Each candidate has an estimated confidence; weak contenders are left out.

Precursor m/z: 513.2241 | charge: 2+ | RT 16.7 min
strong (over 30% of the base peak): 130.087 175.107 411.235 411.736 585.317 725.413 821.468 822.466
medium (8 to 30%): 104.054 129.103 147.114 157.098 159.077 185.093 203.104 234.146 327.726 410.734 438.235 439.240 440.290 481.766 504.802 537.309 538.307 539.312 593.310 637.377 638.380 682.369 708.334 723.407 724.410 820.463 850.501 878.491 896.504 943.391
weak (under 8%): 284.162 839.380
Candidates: {"GEMDAAEFR": "very likely"}
PTMs: none | Chemical formula: C42H64N12O16S | Monoisotopic mass: 1024.4284 Da | Precursor error: +5.1 ppm | Cleavages seen: 3 of 8 | Protein: SHOCT domain protein (DEACI_1589, A0A8S0WP31) | Position in protein: 44-52 | Neutral mass: 1024.434 Da | Order not fixed by the main ion series: G1-E2, A5-R9
Fragment annotation:
708.334: y6
104.054: imm(M)
159.077: a2
593.310: y5
839.380: y7

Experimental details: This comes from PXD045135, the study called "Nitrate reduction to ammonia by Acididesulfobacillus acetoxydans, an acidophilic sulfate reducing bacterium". Origin (species): Acididesulfobacillus acetoxydans. The sample: strain: DSM 29876; material: cells; medium: anoxic basal medium with glycerol and yeast extract; time: mid-exponential phase; treatment: sulfate as electron acceptor (20 mM sulfate). Proteolytic enzyme: trypsin. Spectra were acquired by HCD fragmentation; the instrument was Orbitrap Exploris 480.